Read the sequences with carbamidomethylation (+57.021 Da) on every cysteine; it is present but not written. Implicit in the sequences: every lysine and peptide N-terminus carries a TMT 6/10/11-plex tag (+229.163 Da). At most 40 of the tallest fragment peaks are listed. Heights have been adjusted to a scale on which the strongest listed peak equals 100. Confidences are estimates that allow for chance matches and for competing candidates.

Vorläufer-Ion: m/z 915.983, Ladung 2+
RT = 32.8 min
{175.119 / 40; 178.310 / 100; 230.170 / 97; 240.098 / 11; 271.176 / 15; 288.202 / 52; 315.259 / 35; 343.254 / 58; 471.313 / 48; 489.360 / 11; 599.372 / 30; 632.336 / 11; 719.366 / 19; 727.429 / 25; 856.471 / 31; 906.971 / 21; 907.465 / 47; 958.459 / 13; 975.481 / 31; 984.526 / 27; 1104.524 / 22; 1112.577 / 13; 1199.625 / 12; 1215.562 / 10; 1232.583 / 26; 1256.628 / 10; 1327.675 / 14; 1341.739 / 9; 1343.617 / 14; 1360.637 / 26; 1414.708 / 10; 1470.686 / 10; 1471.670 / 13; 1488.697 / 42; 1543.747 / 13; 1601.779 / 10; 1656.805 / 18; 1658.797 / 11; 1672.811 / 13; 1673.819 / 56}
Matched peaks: y1 = 175.119, y2 = 288.202, y6 = 632.336, y7 = 719.366, y9 = 975.481, y10 = 1104.524, y11 = 1232.583, y12 = 1360.637, y13 = 1488.697, b1 = 343.254, b2 = 471.313, b3 = 599.372, b4 = 727.429, b5 = 856.471, b6 = 984.526, b7 = 1112.577, b8 = 1199.625, b9 = 1256.628, b10 = 1327.675, b11 = 1414.708, b12 = 1543.747, y2-NH3 = 271.176, y9-NH3 = 958.459, y11-NH3 = 1215.562, y12-NH3 = 1343.617, y13-H2O = 1470.686, y13-NH3 = 1471.670, a1 = 315.259, parent-H2O^2 = 906.971, parent-NH3^2 = 907.465, cleaved tag = 230.170
Peptide call: LQQQEQQSGASELR [99%]
Bonds covered: 13 of 13
Neutral mass: 1829.951 Da
Order not fixed by the main ion series: none

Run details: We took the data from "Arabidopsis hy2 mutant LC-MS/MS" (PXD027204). The sample under study is from Arabidopsis thaliana. Sample details: strain: Col-4; material: seedlings; genotype: wild type; medium: half-strength Murashige and Skoog, 1% sucrose, agar; fraction: 5. The proteins were cleaved with trypsin. Instrument used: Orbitrap Fusion Lumos. Fragmentation used: HCD.